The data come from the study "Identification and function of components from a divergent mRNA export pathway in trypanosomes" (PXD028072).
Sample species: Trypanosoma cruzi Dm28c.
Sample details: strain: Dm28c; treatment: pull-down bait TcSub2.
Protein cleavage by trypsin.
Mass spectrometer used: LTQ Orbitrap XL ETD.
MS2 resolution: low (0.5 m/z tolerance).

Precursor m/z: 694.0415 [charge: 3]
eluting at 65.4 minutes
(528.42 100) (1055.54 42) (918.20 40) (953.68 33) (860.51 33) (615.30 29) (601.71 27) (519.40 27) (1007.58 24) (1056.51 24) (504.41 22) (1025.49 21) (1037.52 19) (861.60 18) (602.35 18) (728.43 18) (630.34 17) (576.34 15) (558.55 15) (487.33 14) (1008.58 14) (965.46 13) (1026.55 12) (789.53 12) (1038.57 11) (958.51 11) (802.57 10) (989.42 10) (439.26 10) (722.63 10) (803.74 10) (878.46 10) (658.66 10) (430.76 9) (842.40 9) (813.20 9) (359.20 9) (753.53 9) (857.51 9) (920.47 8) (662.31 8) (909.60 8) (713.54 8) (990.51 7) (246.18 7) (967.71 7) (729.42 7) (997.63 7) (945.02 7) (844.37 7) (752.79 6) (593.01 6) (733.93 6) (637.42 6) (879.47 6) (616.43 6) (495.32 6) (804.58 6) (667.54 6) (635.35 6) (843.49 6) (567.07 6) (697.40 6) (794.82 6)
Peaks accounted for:
y9++ 528.42
y9 1055.54
b16++ 918.20
b17++ 953.68
b8-H2O or y15-H2O++ 860.51
y5 615.30
y10++ 601.71
y9-H2O++ 519.40
y9 M+1 1056.51
b9-H2O++ 504.41
b9 1025.49
y9-H2O 1037.52
y6 728.43
y4 487.33
b9 M+1 1026.55
y9-H2O M+1 1038.57
y8 958.51
b4-NH3 439.26
b8 878.46
y14++ 813.20
y3 359.20
y7 857.51
y2 246.18
y6 M+1 729.42
b8 M+1 879.47
y5 M+1 616.43
Peptide candidates: {"QTLLYSATFPTEIQQLAR": "very strong"}
Mods: none
Monoisotopic mass: 2079.1001 Da
Backbone bonds with an ion: 11 of 17
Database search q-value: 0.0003
Protein match: Probable eukaryotic initiation factor 4A (TCDM_00483, V5BS80)
Protein's organism: Trypanosoma cruzi
Neutral mass: 2079.103 Da
Residues the ladder does not order: Q1-L4, Y5-T8